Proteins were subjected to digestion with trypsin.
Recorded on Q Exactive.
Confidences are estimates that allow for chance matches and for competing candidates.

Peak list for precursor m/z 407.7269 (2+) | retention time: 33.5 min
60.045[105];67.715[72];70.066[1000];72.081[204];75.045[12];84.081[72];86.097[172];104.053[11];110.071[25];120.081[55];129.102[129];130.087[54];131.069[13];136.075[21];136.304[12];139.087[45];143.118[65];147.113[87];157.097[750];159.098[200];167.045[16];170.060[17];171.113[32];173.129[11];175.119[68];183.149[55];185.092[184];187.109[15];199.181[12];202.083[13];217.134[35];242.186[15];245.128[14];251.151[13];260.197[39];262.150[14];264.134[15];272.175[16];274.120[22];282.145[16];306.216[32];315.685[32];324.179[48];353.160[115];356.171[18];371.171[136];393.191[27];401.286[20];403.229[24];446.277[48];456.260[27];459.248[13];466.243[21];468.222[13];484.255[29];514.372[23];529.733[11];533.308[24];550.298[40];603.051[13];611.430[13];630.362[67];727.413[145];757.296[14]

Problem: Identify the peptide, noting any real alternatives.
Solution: SPPSWLK
Assignment confidence: 99%

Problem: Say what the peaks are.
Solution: P immonium (70.07); a2 (157.10); b2 (185.09); L/I immonium (86.10); y6 (727.41); internal-PSW (371.17); y1-H2O (129.10); internal-PSW-H2O (353.16); a1 (60.05); y1 (147.11); K-NH3 immonium (84.08); y5 (630.36); y1-NH3 (130.09); y3 (446.28); y2 (260.20); y5 2+ (315.69); internal-PSWL (484.26); y4 (533.31); internal-SW (274.12); b3 (282.15); y2-H2O (242.19); b3-H2O (264.13); internal-PPSW (468.22)

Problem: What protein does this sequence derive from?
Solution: Small ribosomal subunit protein uS15 N-terminal domain-containing protein (LOC112284262, A9RKW1, Physcomitrium patens), residues 21 to 27.